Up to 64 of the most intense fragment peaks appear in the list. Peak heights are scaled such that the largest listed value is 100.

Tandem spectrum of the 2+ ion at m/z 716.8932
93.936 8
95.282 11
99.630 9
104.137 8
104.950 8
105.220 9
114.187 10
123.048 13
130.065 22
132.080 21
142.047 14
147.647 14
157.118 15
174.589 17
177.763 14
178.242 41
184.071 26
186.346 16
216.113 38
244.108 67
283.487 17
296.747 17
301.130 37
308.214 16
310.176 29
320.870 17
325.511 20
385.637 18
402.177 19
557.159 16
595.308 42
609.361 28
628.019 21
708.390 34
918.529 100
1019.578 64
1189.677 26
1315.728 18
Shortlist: {"GWGITPIIGIDYK": "confident, 99%"}
PTMs: none | Molecular formula: C69H105N15O18 | Theoretical neutral mass: 1431.7762 Da | Error: -3.0 ppm | Backbone bonds with an ion: 7 of 12 | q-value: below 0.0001 | Precursor neutral mass: 1431.772 Da | Order not shown by the fragments: G1-W2, P6-I7, G9-D11, Y12-K13
Fragment ions: a2 = 216.11, b2 = 244.11, b3 = 301.13, y2 = 310.18, y5 = 595.31, PIIGID internal = 609.36, y6 = 708.39, y8 = 918.53, y9 = 1019.58, y11 = 1189.68

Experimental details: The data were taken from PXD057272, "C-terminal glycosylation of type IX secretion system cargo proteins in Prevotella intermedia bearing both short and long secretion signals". The sample originates from Prevotella intermedia ATCC 25611 = DSM 20706. Experimental condition: strain: ATCC 25611; medium: brain-heart infusion and tryptic soy broth with hemin, vitamin K and cysteine; time: 24 h growth. Proteolytic enzyme: trypsin. Recorded on Orbitrap Fusion Lumos.